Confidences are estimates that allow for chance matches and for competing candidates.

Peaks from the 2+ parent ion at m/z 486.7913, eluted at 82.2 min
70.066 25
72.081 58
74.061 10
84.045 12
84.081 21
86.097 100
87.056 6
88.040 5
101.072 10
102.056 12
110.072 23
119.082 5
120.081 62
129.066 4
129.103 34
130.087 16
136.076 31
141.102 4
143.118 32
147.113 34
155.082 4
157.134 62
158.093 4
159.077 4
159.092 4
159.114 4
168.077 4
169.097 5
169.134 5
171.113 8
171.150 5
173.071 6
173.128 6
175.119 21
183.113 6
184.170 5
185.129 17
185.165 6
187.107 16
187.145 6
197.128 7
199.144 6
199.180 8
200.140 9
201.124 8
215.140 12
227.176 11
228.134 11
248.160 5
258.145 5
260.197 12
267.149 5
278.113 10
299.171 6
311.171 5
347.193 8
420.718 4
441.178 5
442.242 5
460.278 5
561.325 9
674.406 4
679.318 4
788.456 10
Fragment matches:
T immonium: 74.061
E-H2O immonium: 84.045
K-NH3 immonium: 84.081
L/I immonium: 86.097
N immonium: 87.056
E immonium: 102.056
y1-H2O: 129.103
y1-NH3: 130.087
y1: 147.113
a2: 157.134
b2: 185.129
y2-H2O: 258.145
b3: 299.171
y3: 347.193
y4: 460.278
y5: 561.325
y6: 674.406
y7: 788.456
Possible sequences: {"AINITLAEK": "very high"}
Modified residues: none
Calculated monoisotopic mass: 971.5651 Da
Bond coverage: 6 of 8
Residues the ladder does not order: A1-I2, A7-E8

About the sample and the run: The study's record names Caenorhabditis elegans and Homo sapiens. Digestion enzyme: trypsin. Setup: Q Exactive HF, HCD.